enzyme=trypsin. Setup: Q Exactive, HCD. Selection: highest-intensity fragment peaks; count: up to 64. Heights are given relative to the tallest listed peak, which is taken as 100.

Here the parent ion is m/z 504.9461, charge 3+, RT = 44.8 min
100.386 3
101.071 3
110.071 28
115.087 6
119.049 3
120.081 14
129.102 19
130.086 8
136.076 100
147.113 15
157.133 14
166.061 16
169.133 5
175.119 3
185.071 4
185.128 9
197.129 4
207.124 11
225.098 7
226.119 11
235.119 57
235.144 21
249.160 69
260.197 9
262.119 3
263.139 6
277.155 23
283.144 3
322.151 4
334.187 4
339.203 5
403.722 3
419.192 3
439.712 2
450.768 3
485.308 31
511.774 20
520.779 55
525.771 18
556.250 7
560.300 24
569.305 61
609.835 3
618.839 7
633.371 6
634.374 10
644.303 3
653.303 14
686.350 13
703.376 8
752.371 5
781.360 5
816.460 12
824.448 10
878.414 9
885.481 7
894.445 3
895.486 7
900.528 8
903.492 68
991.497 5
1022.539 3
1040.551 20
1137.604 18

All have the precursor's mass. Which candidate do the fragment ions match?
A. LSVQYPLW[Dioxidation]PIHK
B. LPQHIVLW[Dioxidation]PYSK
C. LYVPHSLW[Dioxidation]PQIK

LYVPHSLW[Dioxidation]PQIK, option C. b and y ions that find a matching peak: 1 for A, 2 for B and 12 for C.

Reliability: 0.90
Peak identities:
imm(Q)	101.071
imm(H)	110.071
y1-18	129.102
y1-17	130.086
imm(Y)	136.076
y1	147.113
int. VP-28	169.133
int. VP	197.129
int. PH-28	207.124
int. HS	225.098
int. PQ	226.119
int. PH	235.119
int. YV-28	235.144
a2	249.160
y2	260.197
int. YV	263.139
b2	277.155
int. PHS	322.151
int. VPH	334.187
int. PQI	339.203
int. SLW[Dioxidation]	419.192
y4	485.308
y8-18^2+	511.774
y8^2+	520.779
int. HSLW[Dioxidation]	556.250
y9-18^2+	560.300
y9^2+	569.305
y10-18^2+	609.835
y10^2+	618.839
int. PHSLW[Dioxidation]	653.303
y5-17	686.350
y5	703.376
y6	816.460
y7-18	885.481
y7	903.492
y8-18	1022.539
y8	1040.551
y9	1137.604